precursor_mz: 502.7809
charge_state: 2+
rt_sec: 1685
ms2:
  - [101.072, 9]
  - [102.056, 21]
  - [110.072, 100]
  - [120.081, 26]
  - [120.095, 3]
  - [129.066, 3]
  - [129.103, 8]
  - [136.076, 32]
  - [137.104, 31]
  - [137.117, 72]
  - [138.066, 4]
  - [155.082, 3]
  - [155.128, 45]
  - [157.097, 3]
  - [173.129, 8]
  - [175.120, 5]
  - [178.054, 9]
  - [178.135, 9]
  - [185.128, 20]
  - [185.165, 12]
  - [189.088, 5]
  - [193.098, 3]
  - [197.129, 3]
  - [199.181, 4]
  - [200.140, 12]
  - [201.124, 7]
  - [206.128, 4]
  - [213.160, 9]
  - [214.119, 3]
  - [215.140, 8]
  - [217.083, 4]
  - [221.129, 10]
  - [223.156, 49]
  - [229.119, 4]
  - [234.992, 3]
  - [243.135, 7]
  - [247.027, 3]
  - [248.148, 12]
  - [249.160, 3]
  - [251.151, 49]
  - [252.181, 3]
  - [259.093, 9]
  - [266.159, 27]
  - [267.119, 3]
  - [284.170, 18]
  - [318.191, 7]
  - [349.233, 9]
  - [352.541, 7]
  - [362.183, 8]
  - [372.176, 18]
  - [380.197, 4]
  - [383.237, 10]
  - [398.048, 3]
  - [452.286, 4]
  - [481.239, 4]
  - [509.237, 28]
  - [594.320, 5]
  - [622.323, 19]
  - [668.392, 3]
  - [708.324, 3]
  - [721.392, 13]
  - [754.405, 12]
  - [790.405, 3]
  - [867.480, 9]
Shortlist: {"HLEEIVEK[+8.0142]": "confident, 99%"}
Mass error: +4.3 ppm
Explained intensity: 66%
Cleavages seen: 7 of 7
Measured neutral mass: 1003.547 Da
Order not shown by the fragments: none
Annotation: y1 (155.128), y2 (284.170), y3 (383.237), y6 (754.405), y7 (867.480), b2 (251.151), b3 (380.197), b4 (509.237), b5 (622.323), b6 (721.392), y1-H2O (137.117), y2-H2O (266.159), b3-H2O (362.183), a2 (223.156), a4 (481.239), internal IV-CO (185.165), internal VE-CO (201.124), internal IV (213.160), internal LE-CO (215.140), internal VE (229.119), internal LE (243.135), internal EE (259.093), internal LEE (372.176), Imm-E (102.056), Imm-H (110.072)

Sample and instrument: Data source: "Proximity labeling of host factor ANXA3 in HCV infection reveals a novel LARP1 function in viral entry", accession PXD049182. SILAC-labeled Huh7.5 cells, biotin labeling, streptavidin pull-down of mixed light/heavy lysates, SDS-PAGE and in-gel trypsin digestion; nanoAcquity C18 60 min gradient, Q Exactive DDA top15 HCD. The sample: organism: Homo sapiens; hepatitis C virus; strain: Huh7.5; material: cell lysate streptavidin pull-down; extract: biotinylated proteins, streptavidin enrichment, in-gel trypsin digest. Peptides were produced with trypsin as the protease. Fragmentation was carried out by HCD, with Q Exactive as the instrument.